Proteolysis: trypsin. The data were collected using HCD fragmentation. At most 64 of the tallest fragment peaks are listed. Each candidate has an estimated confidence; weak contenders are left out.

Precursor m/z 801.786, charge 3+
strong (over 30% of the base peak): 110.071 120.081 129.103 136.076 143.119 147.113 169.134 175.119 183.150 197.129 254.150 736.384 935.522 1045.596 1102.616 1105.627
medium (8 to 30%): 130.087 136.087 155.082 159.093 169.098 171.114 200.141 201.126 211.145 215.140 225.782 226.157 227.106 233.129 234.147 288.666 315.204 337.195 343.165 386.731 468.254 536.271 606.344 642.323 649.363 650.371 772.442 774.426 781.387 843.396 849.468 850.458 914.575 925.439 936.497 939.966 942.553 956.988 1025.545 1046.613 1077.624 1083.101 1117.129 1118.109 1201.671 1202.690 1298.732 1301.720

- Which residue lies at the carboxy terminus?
  The residue is lysine (K).

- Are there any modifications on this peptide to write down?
  Nope.

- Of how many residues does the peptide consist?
  Number of residues: 25.

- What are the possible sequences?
  AVPGRPAPPVYPVGPVLSLGSSASK, probability 0.99

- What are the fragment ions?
  136.076 Imm-Y
129.103 y1-H2O+
1102.616 y12+
1105.627 b11+
147.113 y1+
143.119 a2+
254.150 internal VPG
736.384 y8+
1045.596 y11+
942.553 b10+
1077.624 a11+
849.468 y9+
171.114 b2+
536.271 y6+
130.087 y1-NH3+
1298.732 y14+
1201.671 y13+
649.363 y7+
1117.129 y23++
234.147 y2+
1301.720 b13+
1202.690 b12+

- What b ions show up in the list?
  b2, b10, b11, b12 and b13.

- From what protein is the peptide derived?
  Glycosyltransferase (LOC123104663, A0A3B6KKD4), residues 233 to 257.